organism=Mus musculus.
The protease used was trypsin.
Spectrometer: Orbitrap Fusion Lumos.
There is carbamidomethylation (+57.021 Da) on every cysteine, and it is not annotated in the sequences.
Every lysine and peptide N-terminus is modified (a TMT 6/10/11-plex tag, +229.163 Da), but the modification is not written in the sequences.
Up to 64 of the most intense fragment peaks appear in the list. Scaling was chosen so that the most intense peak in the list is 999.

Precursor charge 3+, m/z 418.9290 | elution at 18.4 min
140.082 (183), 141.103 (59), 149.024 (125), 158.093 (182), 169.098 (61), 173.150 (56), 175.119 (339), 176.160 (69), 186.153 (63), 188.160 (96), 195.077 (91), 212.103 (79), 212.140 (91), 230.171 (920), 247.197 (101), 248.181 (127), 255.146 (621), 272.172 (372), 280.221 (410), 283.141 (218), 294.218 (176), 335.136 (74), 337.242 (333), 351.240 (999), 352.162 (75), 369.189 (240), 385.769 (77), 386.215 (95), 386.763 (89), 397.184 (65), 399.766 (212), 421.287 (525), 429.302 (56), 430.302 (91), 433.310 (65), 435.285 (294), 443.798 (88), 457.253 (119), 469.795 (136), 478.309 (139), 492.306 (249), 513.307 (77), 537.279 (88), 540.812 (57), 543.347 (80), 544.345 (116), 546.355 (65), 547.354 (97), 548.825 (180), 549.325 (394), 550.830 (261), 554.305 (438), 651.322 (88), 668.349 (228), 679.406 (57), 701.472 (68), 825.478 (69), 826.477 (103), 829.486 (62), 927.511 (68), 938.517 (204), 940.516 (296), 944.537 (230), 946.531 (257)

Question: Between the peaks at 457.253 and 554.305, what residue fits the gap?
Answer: Subtraction gives 97.052, which matches the residue mass of proline (P) (97.053).

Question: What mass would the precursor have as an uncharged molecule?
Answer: (m/z − 1.00728) × 3 = 1253.765 Da.

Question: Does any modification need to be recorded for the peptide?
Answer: None to report.

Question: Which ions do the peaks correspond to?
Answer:
| m/z | ion |
|---|---|
| 175.119 | y1 |
| 272.172 | y2 |
| 386.215 | y3 |
| 457.253 | y4 |
| 554.305 | y5 |
| 668.349 | y6 |
| 294.218 | b1^2 |
| 701.472 | b2 |
| 351.240 | b2^2 |
| 399.766 | b3^2 |
| 435.285 | b4^2 |
| 492.306 | b5^2 |
| 158.093 | y1-NH3 |
| 255.146 | y2-NH3 |
| 369.189 | y3-NH3 |
| 537.279 | y5-NH3 |
| 651.322 | y6-NH3 |
| 283.141 | int(NPA) |
| 397.184 | int(NPAN) |
| 230.171 | whole tag |

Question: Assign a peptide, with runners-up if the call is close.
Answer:
1) KNPANPR - confident

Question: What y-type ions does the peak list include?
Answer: y1, y2, y3, y4, y5 and y6.

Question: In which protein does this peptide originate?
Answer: Solute carrier family 12 member 5 (Slc12a5, Q91V14), residues 967 to 973.

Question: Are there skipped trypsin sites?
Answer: 1 missed: after K1.